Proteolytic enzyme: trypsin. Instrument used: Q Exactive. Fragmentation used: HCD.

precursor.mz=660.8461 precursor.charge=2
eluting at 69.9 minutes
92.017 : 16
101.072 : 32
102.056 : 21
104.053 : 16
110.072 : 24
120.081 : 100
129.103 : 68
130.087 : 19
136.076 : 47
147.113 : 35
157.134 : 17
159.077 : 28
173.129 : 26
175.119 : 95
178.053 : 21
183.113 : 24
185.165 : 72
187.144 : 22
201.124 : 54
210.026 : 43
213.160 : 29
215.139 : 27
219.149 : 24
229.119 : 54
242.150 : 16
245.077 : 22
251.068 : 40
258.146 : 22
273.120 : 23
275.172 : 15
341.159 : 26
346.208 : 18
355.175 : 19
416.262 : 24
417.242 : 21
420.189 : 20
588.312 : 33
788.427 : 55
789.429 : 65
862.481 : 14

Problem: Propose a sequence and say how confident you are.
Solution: IDETANFLAAQK (firm, 99%)

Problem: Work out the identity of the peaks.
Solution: 120.081 is F immonium, 129.103 is y1-H2O, 201.124 is a2, 229.119 is b2, 147.113 is y1, 101.072 is Q immonium, 258.146 is y2-NH3, 417.242 is y4, 102.056 is E immonium, 130.087 is y1-NH3, 346.208 is y3, 275.172 is y2, 862.481 is y8

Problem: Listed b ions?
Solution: b2.

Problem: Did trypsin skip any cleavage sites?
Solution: No missed cleavages.